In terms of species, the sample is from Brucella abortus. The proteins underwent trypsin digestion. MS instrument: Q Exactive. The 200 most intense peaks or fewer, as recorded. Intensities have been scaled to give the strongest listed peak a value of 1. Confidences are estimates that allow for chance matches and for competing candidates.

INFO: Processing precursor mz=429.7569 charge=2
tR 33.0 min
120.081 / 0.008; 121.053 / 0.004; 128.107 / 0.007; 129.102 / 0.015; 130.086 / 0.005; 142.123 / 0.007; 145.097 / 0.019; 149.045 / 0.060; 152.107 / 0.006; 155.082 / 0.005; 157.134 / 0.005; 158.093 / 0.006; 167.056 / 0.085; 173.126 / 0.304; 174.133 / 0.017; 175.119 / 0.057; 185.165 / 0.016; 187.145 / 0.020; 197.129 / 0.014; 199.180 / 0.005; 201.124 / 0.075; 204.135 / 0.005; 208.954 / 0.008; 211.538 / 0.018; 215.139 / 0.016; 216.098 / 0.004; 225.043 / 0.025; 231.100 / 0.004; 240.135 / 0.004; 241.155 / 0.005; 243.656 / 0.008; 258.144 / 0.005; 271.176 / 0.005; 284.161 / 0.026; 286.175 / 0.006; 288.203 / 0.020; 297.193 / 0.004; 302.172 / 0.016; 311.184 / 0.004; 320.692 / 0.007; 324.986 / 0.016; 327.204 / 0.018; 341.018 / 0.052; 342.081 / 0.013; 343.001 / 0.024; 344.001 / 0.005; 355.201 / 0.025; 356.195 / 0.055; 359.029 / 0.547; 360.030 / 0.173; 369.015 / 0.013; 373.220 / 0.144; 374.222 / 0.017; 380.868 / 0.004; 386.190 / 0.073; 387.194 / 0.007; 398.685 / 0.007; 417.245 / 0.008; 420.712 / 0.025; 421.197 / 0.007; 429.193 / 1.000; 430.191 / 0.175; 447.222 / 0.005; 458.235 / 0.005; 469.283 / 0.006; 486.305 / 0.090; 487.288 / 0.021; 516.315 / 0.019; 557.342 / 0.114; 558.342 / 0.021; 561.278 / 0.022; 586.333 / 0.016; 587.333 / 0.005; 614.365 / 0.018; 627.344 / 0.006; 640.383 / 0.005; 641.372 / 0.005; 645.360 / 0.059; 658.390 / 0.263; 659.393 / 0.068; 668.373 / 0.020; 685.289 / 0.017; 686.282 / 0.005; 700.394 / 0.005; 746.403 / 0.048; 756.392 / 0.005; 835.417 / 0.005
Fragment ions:
175.119  y1 +R
373.220  y3 +PT
486.305  y4 +L
243.656  y4^2+
557.342  y5 +A
658.390  y6 +T
201.124  b2 +SL
302.172  b3 +T
158.093  y1-NH3
356.195  y3-NH3
469.283  y4-NH3
640.383  y6-H2O
320.692  y6-H2O^2+
284.161  b3-H2O
355.201  b4-H2O
187.145  int. LT-CO
197.129  int. LT-H2O
215.139  int. LT
286.175  int. LTA
374.222  y3 13C
558.342  y5 13C
659.393  y6 13C
First choice: SLTALPTR (prob. 99%)
Mods: none
Chemical formula: C37H67N11O12
Monoisotopic mass: 857.4971 Da
Backbone bonds with an ion: 5 of 7
Organism: Brucella abortus
Observed mass: 857.499 Da
Order taken from the database: S1-L2, P6-T7